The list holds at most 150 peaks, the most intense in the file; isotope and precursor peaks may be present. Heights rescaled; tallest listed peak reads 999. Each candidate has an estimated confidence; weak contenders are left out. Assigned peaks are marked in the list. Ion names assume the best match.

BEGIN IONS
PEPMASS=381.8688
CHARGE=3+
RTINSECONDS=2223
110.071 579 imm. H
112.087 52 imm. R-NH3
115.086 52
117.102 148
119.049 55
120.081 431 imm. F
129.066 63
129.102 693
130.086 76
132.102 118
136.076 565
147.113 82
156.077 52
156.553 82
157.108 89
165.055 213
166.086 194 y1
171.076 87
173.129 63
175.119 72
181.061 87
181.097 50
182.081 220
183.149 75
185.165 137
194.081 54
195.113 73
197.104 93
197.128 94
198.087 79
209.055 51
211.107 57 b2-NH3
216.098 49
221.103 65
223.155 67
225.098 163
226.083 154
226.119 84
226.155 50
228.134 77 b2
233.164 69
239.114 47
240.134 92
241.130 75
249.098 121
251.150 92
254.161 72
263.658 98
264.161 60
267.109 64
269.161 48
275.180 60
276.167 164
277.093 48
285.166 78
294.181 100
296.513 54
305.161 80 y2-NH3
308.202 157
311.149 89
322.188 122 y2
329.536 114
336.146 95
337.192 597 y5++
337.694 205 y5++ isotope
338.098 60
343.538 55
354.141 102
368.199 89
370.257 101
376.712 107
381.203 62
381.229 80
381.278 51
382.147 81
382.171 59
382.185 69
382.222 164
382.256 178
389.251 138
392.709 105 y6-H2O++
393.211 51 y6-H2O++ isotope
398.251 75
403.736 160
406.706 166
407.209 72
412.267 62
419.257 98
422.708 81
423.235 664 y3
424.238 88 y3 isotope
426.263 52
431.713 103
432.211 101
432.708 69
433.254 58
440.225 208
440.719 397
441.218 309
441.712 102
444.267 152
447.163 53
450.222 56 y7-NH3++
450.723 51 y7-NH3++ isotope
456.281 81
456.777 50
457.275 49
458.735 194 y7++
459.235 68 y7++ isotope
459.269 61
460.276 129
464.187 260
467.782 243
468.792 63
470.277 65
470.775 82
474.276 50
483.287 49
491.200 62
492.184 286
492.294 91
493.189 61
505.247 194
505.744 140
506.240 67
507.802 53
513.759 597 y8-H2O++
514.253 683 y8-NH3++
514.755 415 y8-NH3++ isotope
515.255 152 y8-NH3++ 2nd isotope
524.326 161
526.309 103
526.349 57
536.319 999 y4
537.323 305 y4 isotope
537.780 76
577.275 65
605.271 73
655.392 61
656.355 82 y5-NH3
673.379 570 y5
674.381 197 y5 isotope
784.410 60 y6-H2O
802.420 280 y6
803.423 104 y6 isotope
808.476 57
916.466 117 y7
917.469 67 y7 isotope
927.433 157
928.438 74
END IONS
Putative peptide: VQNEHLTRF [0.99]
Modifications: none; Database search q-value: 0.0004; Protein match: Atrial natriuretic peptide receptor 1 (NPR1, P16066); Observed mass: 1142.585 Da

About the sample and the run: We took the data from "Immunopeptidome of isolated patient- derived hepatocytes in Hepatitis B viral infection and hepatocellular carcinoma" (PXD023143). Taxonomy: Homo sapiens. The analysis was done without digesting the sample with a protease. The mass spectrometer used was Orbitrap Fusion Lumos, with HCD as the fragmentation method.